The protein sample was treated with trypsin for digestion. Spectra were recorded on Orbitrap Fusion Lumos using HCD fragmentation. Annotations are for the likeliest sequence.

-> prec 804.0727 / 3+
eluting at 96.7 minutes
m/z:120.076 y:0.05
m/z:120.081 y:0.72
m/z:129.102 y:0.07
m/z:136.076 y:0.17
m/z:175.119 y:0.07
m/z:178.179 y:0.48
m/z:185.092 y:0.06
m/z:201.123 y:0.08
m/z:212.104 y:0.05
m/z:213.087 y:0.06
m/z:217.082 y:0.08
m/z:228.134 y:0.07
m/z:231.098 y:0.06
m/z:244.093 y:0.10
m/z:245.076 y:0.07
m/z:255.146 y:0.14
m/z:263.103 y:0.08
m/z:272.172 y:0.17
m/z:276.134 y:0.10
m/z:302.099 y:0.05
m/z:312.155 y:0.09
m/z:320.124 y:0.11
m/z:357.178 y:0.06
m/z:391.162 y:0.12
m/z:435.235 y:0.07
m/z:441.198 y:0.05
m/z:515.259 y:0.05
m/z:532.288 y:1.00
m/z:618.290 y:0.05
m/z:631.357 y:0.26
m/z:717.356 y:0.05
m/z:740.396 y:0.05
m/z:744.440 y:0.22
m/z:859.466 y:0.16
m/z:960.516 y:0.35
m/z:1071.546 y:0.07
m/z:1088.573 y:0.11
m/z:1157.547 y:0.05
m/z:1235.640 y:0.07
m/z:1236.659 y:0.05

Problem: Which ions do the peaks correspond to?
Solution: {"532.288": "y4", "120.081": "imm(F)", "960.516": "y8", "631.357": "y5", "744.440": "y6", "136.076": "imm(Y)", "272.172": "y2", "859.466": "y7", "255.146": "y2-17", "391.162": "b4", "1088.573": "y9", "320.124": "b3", "244.093": "internal-DGA", "276.134": "internal-FQ", "263.103": "b2", "217.082": "internal-TN[Deamidated]", "435.235": "y3", "1071.546": "y9-17", "175.119": "y1", "1235.640": "y10", "228.134": "internal-LN", "231.098": "internal-TE", "357.178": "internal-DGAL", "213.087": "internal-TE-18", "515.259": "y4-17", "1157.547": "b11-18", "717.356": "b7", "618.290": "b6"}

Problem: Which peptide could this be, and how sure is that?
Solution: FDGALNVDLTEFQTN[Deamidated]LVPYPR
Posterior probability: 0.99

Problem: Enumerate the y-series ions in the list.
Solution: y1, y2, y3, y4, y5, y6, y7, y8, y9 and y10.

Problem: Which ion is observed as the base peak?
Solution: m/z 532.288 = y4; the last 4 residues (PYPR), charge 1+.

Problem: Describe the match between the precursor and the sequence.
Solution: Theory gives m/z 804.0690; the error is then +4.6 ppm.